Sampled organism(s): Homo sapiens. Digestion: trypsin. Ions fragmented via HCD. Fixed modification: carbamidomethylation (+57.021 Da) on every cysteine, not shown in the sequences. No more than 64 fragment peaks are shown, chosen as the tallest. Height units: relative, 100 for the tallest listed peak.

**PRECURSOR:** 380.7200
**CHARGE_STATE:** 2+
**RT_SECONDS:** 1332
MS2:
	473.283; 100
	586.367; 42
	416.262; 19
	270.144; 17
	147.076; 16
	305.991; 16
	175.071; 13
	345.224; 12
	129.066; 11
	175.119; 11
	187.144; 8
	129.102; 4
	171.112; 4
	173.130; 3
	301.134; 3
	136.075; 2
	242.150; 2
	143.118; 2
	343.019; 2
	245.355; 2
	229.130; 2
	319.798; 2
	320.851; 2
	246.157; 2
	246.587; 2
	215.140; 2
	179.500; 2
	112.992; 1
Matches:
1. SSLGAVAR | 99%
Mods: none | Molecular formula: C31H57N11O11 | Calculated mass: 759.4239 Da | Precursor error: +2.0 ppm | Protein's organism: Homo sapiens | Measured neutral mass: 759.425 Da | Residues whose order the peaks leave open: none
Annotated peaks: 129.066 is int GA, 143.118 is int LG-28, 147.076 is a(2), 171.112 is int LG, 175.071 is b(2), 175.119 is y(1), 229.130 is y(2)-17, 242.150 is int LGA, 246.157 is y(2), 270.144 is b(3)-18, 345.224 is y(3), 416.262 is y(4), 473.283 is y(5), 586.367 is y(6)